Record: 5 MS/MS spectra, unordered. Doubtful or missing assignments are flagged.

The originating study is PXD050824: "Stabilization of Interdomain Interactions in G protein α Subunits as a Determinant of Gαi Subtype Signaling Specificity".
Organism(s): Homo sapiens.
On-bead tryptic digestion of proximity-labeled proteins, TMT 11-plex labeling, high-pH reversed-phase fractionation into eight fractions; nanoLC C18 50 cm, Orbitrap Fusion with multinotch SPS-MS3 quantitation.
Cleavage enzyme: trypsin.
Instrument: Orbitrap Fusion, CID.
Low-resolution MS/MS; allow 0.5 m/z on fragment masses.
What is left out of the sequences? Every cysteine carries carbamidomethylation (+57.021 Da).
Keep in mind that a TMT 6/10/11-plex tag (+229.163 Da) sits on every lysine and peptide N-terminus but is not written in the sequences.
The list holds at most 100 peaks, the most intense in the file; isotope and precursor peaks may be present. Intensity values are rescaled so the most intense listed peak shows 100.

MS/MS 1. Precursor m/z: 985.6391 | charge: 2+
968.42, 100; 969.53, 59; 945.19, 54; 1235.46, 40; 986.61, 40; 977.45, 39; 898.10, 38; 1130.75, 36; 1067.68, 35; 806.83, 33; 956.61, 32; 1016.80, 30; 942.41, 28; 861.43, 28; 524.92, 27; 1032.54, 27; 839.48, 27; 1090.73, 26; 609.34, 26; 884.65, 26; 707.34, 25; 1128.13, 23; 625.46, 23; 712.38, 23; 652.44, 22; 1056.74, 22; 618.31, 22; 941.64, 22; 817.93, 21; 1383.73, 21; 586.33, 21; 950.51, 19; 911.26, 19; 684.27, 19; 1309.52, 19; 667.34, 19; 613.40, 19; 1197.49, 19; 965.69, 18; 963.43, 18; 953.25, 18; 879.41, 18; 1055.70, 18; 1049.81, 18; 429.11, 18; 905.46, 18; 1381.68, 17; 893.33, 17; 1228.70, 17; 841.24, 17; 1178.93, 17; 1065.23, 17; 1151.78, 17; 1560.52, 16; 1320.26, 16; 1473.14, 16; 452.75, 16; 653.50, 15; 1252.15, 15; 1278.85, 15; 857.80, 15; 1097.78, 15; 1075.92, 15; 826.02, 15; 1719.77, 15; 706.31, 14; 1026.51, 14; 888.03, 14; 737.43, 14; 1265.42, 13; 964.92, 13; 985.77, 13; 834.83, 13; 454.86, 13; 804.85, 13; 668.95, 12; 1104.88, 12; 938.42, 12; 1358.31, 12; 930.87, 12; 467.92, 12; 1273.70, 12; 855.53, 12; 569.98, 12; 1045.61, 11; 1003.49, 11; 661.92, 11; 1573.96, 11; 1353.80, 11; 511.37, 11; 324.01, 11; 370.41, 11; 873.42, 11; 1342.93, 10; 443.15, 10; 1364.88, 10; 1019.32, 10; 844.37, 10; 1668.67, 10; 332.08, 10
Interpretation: not identified

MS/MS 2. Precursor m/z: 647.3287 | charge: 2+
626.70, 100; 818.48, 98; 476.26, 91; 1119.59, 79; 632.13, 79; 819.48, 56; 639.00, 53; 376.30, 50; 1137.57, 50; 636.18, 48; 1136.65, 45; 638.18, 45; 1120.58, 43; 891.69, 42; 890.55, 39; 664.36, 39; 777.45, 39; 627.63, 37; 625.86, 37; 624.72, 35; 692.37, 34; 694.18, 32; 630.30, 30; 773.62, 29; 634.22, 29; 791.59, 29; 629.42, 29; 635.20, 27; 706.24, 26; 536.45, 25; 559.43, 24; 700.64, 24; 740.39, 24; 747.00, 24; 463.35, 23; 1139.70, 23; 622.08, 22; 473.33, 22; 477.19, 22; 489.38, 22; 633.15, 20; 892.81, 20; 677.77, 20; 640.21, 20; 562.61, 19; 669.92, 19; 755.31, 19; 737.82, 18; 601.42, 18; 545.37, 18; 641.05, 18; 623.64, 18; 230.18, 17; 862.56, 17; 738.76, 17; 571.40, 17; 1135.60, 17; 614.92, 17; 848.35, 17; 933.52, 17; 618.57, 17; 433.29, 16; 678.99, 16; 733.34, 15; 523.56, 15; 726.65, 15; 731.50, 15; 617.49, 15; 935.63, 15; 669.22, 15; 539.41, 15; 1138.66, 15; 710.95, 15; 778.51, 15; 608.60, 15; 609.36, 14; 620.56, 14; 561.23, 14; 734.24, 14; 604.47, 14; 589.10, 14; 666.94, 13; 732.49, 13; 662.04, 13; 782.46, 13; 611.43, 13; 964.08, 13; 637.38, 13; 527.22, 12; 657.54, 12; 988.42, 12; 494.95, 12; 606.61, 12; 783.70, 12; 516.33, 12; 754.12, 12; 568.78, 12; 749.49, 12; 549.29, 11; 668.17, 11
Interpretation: no reliable match

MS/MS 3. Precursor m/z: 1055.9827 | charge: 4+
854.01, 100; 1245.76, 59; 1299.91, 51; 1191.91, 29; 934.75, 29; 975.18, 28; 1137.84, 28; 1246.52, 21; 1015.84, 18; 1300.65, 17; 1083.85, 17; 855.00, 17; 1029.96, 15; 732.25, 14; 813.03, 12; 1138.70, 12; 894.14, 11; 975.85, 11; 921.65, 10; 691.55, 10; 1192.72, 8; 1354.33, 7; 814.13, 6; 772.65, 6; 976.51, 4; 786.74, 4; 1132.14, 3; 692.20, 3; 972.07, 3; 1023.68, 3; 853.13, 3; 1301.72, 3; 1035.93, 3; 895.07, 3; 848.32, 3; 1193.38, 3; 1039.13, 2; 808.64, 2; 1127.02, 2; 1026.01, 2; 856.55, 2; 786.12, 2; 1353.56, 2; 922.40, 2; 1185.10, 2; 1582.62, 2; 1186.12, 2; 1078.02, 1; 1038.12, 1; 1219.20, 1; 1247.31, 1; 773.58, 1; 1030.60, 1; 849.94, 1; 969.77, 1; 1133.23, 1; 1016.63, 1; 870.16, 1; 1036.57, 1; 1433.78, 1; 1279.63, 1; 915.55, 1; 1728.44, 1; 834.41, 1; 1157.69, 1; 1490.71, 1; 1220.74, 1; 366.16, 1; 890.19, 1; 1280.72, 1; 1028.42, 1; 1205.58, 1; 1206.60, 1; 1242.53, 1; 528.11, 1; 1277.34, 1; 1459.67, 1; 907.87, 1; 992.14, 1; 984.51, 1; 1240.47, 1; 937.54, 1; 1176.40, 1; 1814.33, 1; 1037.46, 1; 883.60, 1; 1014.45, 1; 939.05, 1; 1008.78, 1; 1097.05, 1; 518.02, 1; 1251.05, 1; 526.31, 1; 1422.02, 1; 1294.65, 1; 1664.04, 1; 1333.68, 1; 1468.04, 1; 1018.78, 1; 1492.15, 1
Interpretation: unknown

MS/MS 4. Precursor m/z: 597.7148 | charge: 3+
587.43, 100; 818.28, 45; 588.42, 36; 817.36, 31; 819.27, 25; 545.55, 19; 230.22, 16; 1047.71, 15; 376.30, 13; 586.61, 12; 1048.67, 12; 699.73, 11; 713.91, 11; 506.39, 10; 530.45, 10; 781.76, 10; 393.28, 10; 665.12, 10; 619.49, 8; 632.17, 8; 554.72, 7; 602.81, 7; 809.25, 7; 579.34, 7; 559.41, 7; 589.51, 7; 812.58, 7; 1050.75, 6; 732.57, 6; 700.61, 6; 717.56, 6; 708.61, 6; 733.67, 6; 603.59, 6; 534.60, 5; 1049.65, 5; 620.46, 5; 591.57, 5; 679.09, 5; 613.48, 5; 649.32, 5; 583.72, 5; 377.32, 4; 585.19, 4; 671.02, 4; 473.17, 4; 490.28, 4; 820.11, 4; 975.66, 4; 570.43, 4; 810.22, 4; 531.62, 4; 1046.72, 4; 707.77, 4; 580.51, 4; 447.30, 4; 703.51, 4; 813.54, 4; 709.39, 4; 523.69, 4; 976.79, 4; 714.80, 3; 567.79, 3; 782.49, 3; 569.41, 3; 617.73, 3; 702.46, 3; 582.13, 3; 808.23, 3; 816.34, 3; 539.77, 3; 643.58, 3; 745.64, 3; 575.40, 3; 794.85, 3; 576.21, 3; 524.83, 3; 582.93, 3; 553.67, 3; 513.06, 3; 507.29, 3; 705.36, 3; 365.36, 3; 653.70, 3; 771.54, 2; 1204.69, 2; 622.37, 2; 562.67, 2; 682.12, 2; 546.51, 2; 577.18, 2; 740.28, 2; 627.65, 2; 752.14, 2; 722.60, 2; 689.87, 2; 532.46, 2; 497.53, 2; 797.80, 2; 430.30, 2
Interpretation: YLILKDPNK, probability 95%
Bonds covered: 8 of 8
What each peak is: y3 at 587.43 | y3 isotope at 588.42 | b5 2+ at 545.55 | y1 at 376.30 | b8-H2O 2+ or y8 2+ at 699.73 | b2 at 506.39 | y5 2+ at 530.45 | b1 at 393.28 | b3 at 619.49 | b4 at 732.57 | y1 isotope at 377.32 | y2 at 490.28 | y3-NH3 at 570.43 | y3-H2O at 569.41 | y4 at 702.46 | b2 isotope at 507.29

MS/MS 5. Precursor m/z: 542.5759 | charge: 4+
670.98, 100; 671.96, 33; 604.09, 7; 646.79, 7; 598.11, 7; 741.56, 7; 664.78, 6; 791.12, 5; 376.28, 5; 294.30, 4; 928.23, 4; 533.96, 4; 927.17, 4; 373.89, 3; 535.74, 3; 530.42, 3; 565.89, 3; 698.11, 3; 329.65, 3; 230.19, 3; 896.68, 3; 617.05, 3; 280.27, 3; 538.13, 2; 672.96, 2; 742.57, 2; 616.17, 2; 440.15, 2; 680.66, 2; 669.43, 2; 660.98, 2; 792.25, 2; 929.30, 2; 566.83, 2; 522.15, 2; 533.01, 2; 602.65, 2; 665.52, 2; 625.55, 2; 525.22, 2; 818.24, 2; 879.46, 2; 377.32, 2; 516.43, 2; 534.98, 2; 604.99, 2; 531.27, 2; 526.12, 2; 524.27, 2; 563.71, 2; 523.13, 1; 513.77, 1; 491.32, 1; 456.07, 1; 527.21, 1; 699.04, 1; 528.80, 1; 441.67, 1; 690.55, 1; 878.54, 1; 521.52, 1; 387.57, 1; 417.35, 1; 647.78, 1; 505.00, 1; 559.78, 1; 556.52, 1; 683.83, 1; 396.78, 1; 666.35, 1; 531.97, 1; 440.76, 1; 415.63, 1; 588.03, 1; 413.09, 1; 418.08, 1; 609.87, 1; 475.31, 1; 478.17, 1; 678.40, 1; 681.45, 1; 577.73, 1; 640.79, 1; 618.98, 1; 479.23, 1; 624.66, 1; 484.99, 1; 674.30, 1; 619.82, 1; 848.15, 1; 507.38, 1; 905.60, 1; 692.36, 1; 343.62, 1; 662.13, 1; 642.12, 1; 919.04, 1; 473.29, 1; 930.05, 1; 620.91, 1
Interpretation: no peptide assigned